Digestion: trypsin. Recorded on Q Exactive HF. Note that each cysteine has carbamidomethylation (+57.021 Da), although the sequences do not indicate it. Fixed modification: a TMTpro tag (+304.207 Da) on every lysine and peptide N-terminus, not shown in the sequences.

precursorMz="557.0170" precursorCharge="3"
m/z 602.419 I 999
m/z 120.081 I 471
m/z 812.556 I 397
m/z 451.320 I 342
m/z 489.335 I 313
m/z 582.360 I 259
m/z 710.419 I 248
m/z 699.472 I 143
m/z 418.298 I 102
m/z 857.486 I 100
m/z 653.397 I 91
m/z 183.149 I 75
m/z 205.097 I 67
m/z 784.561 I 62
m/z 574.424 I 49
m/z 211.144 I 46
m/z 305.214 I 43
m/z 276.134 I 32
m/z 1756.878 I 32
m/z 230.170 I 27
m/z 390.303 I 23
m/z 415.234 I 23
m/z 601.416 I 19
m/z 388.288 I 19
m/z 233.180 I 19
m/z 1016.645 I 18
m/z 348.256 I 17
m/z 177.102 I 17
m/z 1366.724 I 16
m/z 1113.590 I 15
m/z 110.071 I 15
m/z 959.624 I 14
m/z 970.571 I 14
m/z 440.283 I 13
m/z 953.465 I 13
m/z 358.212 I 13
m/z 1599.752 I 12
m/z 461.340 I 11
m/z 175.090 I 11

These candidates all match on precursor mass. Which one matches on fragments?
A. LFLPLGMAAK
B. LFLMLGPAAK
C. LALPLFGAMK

Best fit: C

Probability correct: 99%
Peaks accounted for: 602.419 [b3]; 120.081 [imm F]; 812.556 [b5]; 451.320 [y1]; 489.335 [b2]; 582.360 [y2]; 710.419 [y4]; 699.472 [b4]; 418.298 [b1]; 857.486 [y5]; 653.397 [y3]; 183.149 [internal LP-CO]; 205.097 [internal FG]; 784.561 [a5]; 574.424 [a3]; 211.144 [internal LP]; 305.214 [cleaved tag]; 276.134 [internal FGA]; 390.303 [a1]; 415.234 [internal PLFG]; 1016.645 [b7]; 177.102 [internal FG-CO]; 959.624 [b6]; 970.571 [y6]; 358.212 [internal PLF]; 461.340 [a2]